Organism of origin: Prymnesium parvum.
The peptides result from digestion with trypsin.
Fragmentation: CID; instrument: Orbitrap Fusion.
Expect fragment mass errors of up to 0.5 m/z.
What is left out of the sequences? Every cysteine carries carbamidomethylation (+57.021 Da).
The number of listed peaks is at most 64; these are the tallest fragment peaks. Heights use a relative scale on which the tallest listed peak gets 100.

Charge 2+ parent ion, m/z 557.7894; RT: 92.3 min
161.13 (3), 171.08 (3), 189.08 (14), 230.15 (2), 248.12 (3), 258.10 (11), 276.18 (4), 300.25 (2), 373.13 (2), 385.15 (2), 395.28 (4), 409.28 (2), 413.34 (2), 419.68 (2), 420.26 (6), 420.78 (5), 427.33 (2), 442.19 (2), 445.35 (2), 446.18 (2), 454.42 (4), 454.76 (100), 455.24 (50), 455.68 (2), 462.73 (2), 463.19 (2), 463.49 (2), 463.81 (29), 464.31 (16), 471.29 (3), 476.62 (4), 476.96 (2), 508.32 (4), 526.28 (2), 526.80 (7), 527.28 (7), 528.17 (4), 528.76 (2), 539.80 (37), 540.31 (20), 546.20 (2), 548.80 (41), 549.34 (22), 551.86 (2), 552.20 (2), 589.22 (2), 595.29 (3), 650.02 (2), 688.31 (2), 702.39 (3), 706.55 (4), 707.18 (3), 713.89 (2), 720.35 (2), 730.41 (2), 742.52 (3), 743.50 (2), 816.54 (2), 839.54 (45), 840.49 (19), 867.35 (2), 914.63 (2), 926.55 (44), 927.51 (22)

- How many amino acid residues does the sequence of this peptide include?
  10 residues in total.

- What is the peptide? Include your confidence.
  TSSPFSLFTK
How sure: very high, 99%

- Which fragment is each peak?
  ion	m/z
a2	161.13
b2-H2O	171.08
b2	189.08
y2-H2O	230.15
b3-H2O	258.10
b3	276.18
b4	373.13
y3	395.28
y7++	420.26
y8-H2O++	454.76
y8++	463.81
y4	508.32
prec-H2O++	548.80
b7-H2O	702.39
y6	742.52
y7	839.54
y7 M+1	840.49
y8	926.55
y8 M+1	927.51

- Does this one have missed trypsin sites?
  No missed sites.

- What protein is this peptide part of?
  Uncharacterized protein (AB1Y20_020005, A0AB34JVS6), residues 34 to 43.

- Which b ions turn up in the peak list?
  b2, b3 and b4.

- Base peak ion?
  The peak at m/z 454.76 is the ion y8-H2O++, which here means the last 8 residues (SPFSLFTK), charge 2+ after loss of water.